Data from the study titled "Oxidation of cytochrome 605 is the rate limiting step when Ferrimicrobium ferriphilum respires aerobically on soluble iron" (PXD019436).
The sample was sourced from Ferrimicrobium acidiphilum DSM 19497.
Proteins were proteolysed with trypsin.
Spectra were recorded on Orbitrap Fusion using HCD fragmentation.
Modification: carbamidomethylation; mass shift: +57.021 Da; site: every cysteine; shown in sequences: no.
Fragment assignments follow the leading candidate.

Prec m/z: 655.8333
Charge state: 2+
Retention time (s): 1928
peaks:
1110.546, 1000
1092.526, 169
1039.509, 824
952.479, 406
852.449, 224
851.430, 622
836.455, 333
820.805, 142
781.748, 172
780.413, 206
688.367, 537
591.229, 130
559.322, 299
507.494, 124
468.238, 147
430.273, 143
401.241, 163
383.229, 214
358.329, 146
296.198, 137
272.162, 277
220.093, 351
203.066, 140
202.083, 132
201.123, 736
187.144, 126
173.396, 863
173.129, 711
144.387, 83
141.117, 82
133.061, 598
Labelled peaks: y5 (559.322) | y6 +Q[Deamidated] (688.367) | y7 +Y (851.430) | y8 +T (952.479) | y9 +S (1039.509) | y10 +A (1110.546) | b2 +SL (201.123) | b3 +A (272.162) | y10-H2O (1092.526) | a2 (173.129)
Hits: {"SLASTYQ[Deamidated]ELAAR": "99%"}
Elemental formula: C56H91N15O21 | Monoisotopic mass: 1309.6514 Da | Matched intensity: 55% | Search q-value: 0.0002 | Taxon: Ferrimicrobium acidiphilum | Stretches of unproven order: S1-L2, E8-R12